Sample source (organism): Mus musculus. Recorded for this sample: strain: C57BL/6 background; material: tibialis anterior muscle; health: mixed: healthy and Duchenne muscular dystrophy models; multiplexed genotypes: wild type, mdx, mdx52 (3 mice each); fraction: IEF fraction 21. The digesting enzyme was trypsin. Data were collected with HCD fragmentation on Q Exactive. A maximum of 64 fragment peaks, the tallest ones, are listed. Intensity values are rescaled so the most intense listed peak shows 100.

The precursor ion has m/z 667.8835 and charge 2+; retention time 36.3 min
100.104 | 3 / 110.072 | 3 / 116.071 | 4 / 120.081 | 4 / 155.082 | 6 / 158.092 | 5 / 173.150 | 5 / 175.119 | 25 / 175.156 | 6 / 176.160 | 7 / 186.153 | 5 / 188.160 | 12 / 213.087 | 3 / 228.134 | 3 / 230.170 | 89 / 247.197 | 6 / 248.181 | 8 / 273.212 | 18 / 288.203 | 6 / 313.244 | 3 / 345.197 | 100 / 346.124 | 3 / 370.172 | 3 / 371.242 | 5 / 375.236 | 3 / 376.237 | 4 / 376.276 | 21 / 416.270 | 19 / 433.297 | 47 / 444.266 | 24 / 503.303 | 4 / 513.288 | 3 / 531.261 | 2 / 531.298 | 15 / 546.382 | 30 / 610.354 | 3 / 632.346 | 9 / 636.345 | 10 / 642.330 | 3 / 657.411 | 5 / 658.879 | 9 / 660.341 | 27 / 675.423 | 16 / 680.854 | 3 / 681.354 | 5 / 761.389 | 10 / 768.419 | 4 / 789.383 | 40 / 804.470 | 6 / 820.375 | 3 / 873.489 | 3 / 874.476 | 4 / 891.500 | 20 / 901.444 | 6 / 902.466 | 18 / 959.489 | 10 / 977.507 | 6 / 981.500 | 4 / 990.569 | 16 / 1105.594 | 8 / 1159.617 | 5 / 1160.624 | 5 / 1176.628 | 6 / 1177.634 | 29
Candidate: [TMT6plex]-DVSEELGK[TMT6plex] (firm)
Mods: a TMT 6/10/11-plex tag on the N-terminus and a TMT 6/10/11-plex tag on K8
Calculated monoisotopic mass: 1333.7495 Da
Precursor mass error: +2.2 ppm
Intensity explained: 69%
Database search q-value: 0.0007
Source protein: Antiviral innate immune response receptor RIG-I (Rigi, Q6Q899)
Position in protein: 489-496
Observed mass: 1333.752 Da
Peaks accounted for:
100.104 | 3 [?] / 110.072 | 3 [?] / 116.071 | 4 [?] / 120.081 | 4 [?] / 155.082 | 6 [?] / 158.092 | 5 [?] / 173.150 | 5 [?] / 175.119 | 25 [?] / 175.156 | 6 [?] / 176.160 | 7 [?] / 186.153 | 5 [?] / 188.160 | 12 [?] / 213.087 | 3 [?] / 228.134 | 3 [?] / 230.170 | 89 [tag ion] / 247.197 | 6 [?] / 248.181 | 8 [?] / 273.212 | 18 [?] / 288.203 | 6 [?] / 313.244 | 3 [?] / 345.197 | 100 [b1] / 346.124 | 3 [int SEE] / 370.172 | 3 [?] / 371.242 | 5 [?] / 375.236 | 3 [?] / 376.237 | 4 [?] / 376.276 | 21 [y1] / 416.270 | 19 [a2] / 433.297 | 47 [y2] / 444.266 | 24 [b2] / 503.303 | 4 [a3] / 513.288 | 3 [b3-H2O] / 531.261 | 2 [?] / 531.298 | 15 [b3] / 546.382 | 30 [y3] / 610.354 | 3 [?] / 632.346 | 9 [a4] / 636.345 | 10 [?] / 642.330 | 3 [b4-H2O] / 657.411 | 5 [y4-H2O] / 658.879 | 9 [parent-H2O(2+)] / 660.341 | 27 [b4] / 675.423 | 16 [y4] / 680.854 | 3 [?] / 681.354 | 5 [?] / 761.389 | 10 [a5] / 768.419 | 4 [?] / 789.383 | 40 [b5] / 804.470 | 6 [y5] / 820.375 | 3 [?] / 873.489 | 3 [y6-H2O] / 874.476 | 4 [y6-NH3] / 891.500 | 20 [y6] / 901.444 | 6 [?] / 902.466 | 18 [b6] / 959.489 | 10 [b7] / 977.507 | 6 [?] / 981.500 | 4 [?] / 990.569 | 16 [y7] / 1105.594 | 8 [?] / 1159.617 | 5 [?] / 1160.624 | 5 [?] / 1176.628 | 6 [?] / 1177.634 | 29 [?]